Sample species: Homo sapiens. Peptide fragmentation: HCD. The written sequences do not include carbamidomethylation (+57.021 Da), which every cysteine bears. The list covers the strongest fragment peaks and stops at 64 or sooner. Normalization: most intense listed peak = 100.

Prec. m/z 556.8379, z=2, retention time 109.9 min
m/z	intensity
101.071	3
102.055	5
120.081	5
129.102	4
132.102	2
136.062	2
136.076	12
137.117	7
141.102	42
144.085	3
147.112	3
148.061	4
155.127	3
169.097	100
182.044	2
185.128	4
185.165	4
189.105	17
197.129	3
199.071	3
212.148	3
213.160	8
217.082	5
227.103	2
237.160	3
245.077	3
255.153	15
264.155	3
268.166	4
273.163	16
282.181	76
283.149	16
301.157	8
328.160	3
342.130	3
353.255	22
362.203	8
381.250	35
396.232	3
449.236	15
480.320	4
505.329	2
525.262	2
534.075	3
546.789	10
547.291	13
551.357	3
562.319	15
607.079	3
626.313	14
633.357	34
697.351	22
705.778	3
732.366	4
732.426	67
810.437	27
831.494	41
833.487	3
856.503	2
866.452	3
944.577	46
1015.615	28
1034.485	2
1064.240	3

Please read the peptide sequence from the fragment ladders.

Since the precursor at m/z 556.8379 has charge 2+, its neutral mass is 1111.661 Da.

The y-ion series, read from the C-terminus, with a start of 19.018 (water plus a proton):
y1 147.112: +128.094 = K
y3 362.203: +215.091 = a gap, perhaps N + T, or Q + S
y4 449.236: +87.033 = S
y5 562.319: +113.083 = L/I
y6 633.357: +71.038 = A
y7 732.426: +99.069 = V
y8 831.494: +99.068 = V
y9 944.577: +113.083 = L/I
y10 1015.615: +71.038 = A
Last y -> MH+ (whole peptide): 97.05 = P

Starting from a proton (1.007), the b series reads from the N-terminus:
b2 169.097: +168.090 = a gap, perhaps A + P
b3 282.181: +113.084 = L/I
b4 381.250: +99.069 = V
b5 480.320: +99.070 = V
b6 551.357: +71.037 = A

Reading, N- to C-terminus: PALVVALS[215.091]K (unresolved stretches are given as masses). Each L may be isoleucine.

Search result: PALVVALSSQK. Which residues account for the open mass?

Gap 215.091 -> SQ (215.091)
Calculated mass 1111.660 Da; observed 1111.661 Da.

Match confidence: high
Peak annotations: y1 = 147.112; y3 = 362.203; y4 = 449.236; y5 = 562.319; y6 = 633.357; y7 = 732.426; y8 = 831.494; y9 = 944.577; y10 = 1015.615; b2 = 169.097; b3 = 282.181; b4 = 381.250; b5 = 480.320; b6 = 551.357; y1-H2O = 129.102; a2 = 141.102; a4 = 353.255; int. AL = 185.128; int. LV-CO = 185.165; int. LV = 213.160; imm. Q = 101.071